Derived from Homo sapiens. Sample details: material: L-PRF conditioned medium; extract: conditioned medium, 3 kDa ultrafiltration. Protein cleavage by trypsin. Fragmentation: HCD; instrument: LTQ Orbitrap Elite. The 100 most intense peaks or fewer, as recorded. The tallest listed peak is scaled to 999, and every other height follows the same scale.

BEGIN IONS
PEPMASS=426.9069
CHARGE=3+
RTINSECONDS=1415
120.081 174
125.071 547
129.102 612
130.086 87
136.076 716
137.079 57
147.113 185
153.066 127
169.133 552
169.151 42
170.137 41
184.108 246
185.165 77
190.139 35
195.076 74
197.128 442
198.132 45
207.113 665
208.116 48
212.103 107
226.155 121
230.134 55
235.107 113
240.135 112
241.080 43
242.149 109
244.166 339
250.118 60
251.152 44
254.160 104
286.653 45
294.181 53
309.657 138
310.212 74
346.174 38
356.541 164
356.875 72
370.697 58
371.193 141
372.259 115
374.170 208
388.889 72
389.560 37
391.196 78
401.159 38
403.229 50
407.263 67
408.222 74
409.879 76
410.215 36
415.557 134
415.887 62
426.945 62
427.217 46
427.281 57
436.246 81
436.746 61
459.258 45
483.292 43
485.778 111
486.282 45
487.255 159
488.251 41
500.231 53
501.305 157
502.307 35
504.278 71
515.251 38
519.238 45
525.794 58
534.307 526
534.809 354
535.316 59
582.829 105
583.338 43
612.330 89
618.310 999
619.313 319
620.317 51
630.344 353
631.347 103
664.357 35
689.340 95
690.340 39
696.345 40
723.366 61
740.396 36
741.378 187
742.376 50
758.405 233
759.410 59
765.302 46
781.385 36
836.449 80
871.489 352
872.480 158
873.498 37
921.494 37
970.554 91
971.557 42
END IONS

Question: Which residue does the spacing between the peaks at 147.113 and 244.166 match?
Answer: Difference 97.053, in line with proline (P) (residue mass 97.053).

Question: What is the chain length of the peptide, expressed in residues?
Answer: The peptide has 11 residues.

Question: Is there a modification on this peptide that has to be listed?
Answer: No, none.

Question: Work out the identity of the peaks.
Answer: 129.102 [y1-H2O]; 534.307 [y9^2]; 534.809 [y9^2 M+1]; 630.344 [y5]; 871.489 [y7]; 244.166 [y2]; 184.108 [a2]; 758.405 [y6]; 741.378 [y6-NH3]; 147.113 [y1]; 356.541 [y9^3]; 501.305 [y4]; 371.193 [y6-NH3^2]; 226.155 [y2-H2O]; 372.259 [y3]; 485.778 [y8^2]; 242.149 [y4-H2O^2]; 212.103 [b2]; 582.829 [y10^2]; 631.347 [y5 M+1]; 970.554 [y8]; 612.330 [y5-H2O]; 130.086 [y1-NH3]; 436.246 [y7^2]; 391.196 [b4-NH3]; 310.212 [internal PVI]; 408.222 [b4]; 195.076 [b2-NH3]; 356.875 [y9^3 M+1]; 388.889 [y10^3]; 504.278 [b5-NH3]; 407.263 [internal PPVI]; 436.746 [y7^2 M+1]; 535.316 [y9^2 M+2]; 759.410 [y6 M+1]; 370.697 [y6-H2O^2]; 525.794 [y9-NH3^2]; 294.181 [internal PPV]; 500.231 [internal IQEE]; 742.376 [y6-NH3 M+1]; 486.282 [y8^2 M+1]; 251.152 [y4^2]; 483.292 [y4-H2O]; 971.557 [y8 M+1]; 740.396 [y6-H2O]; 502.307 [y4 M+1]

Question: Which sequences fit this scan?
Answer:
1. NPPVIQEEKPK [99%]